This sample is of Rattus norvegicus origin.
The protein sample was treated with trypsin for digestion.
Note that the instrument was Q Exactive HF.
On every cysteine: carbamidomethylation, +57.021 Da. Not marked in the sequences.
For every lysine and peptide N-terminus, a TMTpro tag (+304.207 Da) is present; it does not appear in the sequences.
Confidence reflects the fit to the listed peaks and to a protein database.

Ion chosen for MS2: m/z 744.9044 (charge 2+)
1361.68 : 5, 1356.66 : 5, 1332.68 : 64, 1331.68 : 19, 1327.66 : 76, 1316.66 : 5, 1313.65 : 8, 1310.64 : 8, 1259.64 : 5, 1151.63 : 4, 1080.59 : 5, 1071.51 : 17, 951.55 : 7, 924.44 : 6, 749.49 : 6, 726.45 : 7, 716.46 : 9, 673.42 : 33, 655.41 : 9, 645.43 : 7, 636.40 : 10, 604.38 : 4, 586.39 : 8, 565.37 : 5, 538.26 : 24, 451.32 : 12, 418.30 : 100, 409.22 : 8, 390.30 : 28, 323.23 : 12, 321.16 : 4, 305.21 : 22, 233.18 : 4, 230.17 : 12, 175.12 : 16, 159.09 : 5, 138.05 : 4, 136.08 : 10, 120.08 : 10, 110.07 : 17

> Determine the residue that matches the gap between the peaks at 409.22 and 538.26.
Observed difference: 129.04. Matching residue: glutamate (E). Residue mass: 129.04.

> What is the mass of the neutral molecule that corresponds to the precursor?
1487.794 Da [(m/z − 1.00728) × 2].

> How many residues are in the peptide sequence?
10 residues in total.

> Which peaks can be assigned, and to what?
175.12 (y1 +R) | 409.22 (y3 +AY) | 538.26 (y4 +E) | 924.44 (y8) | 1071.51 (y9 +F) | 418.30 (b1 +I) | 565.37 (b2 +F) | 636.40 (b3 +A) | 749.49 (b4 +L) | 951.55 (b6 +SD) | 1080.59 (b7 +E) | 1151.63 (b8 +A) | 321.16 (y2-NH3) | 390.30 (a1) | 120.08 (immonium F) | 136.08 (immonium Y) | 305.21 (tag ion)

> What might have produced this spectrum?
IFALSDEAYR (almost certain)